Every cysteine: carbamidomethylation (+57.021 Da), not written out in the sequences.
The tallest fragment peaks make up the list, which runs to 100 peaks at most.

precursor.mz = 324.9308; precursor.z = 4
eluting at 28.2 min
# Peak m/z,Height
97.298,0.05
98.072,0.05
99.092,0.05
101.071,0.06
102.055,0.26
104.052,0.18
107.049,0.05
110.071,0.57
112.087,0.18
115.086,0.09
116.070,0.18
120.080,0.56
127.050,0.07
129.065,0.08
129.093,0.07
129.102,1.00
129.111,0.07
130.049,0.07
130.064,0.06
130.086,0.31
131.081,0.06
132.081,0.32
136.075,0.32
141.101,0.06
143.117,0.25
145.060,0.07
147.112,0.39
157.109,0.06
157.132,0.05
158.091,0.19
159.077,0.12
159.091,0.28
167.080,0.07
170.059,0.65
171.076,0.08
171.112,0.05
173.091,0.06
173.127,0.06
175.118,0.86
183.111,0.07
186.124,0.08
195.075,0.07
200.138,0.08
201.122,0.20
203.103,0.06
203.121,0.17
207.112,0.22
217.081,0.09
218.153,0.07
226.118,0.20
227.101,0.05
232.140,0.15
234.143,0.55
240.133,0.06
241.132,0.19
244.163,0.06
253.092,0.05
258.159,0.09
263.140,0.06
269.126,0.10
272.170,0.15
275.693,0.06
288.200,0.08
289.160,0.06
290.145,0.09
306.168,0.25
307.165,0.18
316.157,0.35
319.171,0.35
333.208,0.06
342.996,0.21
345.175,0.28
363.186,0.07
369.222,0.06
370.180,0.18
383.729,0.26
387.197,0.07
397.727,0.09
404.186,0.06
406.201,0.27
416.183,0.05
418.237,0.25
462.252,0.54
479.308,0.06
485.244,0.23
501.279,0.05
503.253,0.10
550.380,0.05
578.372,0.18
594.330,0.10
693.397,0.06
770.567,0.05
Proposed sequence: TDKRPPVPSSGR
Confidence: confident
Chemical formula: C54H93N19O18 | Precursor error: -0.4 ppm | Matched intensity: 19% | Bonds covered: 8 of 11 | Protein match: Ankyrin-2 (Ank2, Q8C8R3) | Position in protein: 1870-1881 | Neutral mass: 1295.694 Da | Stretches of unproven order: T1-D2, P5-V7
Marked peaks: 175.118 -> y1, 232.140 -> y2, 319.171 -> y3, 406.201 -> y4, 503.253 -> y5, 217.081 -> b2, 345.175 -> b3, 173.091 -> b3++, 501.279 -> b4, 397.727 -> b7++, 157.109 -> y1-H2O, 158.091 -> y1-NH3, 485.244 -> y5-H2O, 112.087 -> immonium R-NH3

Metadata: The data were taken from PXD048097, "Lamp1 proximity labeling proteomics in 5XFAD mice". Derived from Mus musculus. Experimental condition: treatment: proximity labeling with Lamp1 bait. enzyme=trypsin. Mass spectrometer: Q Exactive. Fragmentation method: HCD.